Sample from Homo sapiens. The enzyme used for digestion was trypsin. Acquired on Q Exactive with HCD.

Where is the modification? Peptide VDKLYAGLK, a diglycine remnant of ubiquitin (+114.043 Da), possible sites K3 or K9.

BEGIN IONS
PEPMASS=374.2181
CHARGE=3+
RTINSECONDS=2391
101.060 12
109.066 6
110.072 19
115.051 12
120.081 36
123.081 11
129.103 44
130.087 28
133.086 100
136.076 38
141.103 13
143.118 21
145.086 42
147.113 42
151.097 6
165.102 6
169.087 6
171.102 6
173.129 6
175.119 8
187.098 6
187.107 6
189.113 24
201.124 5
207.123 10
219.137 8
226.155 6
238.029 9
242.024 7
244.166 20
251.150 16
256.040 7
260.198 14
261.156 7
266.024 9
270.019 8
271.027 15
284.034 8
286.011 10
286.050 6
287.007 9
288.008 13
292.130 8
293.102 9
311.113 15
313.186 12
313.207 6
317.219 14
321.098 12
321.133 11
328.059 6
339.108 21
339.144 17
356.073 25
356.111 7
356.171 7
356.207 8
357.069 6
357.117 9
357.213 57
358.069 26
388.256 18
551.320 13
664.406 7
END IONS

y1 at 147.113, y3 at 317.219 and y4 at 388.256: consistent with K3, not with K9. The site is K3, that is, VDK[+114.0429]LYAGLK.

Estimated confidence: 0.99
What each peak is:
129.103	y1-H2O
130.087	y1-NH3
136.076	Y immonium
147.113	y1
187.107	a2
260.198	y2
317.219	y3
388.256	y4
551.320	y5
664.406	y6